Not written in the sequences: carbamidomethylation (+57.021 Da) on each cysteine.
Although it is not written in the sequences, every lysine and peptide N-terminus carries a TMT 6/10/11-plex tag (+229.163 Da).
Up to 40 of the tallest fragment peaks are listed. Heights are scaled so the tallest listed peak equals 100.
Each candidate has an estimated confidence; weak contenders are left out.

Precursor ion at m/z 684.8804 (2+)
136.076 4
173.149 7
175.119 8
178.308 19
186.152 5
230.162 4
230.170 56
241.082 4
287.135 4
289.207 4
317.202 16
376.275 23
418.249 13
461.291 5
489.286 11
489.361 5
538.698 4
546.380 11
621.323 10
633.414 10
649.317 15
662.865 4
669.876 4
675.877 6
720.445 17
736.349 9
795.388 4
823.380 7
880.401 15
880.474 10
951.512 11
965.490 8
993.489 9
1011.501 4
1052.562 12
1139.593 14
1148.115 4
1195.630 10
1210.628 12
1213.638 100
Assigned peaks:
* 376.275 = y1 +K
* 489.361 = y2 +L
* 546.380 = y3 +G
* 633.414 = y4 +S
* 720.445 = y5 +S
* 880.474 = y6 +C
* 951.512 = y7 +A
* 1052.562 = y8 +T
* 317.202 = b1 +S
* 418.249 = b2 +T
* 489.286 = b3 +A
* 649.317 = b4 +C
* 736.349 = b5 +S
* 823.380 = b6 +S
* 880.401 = b7 +G
* 993.489 = b8 +L
* 289.207 = a1
* 461.291 = a3
* 621.323 = a4
* 795.388 = a6
* 965.490 = a8
* 675.877 = p-H2O++
* 230.170 = tag ion
Sequences that fit:
  STACSSGLK [secure, 99%]
Modified residues: only the fixed ones; Monoisotopic mass: 1367.7484 Da; Share of listed intensity explained: 58%; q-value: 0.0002; Observed mass: 1367.746 Da; Termini: one end was not made by the enzyme

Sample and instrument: Species of origin: Mus musculus. Conditions of this sample: material: jejunal tissue. Digest: trypsin. Tandem mass spectra were obtained on Orbitrap Fusion Lumos by means of HCD fragmentation.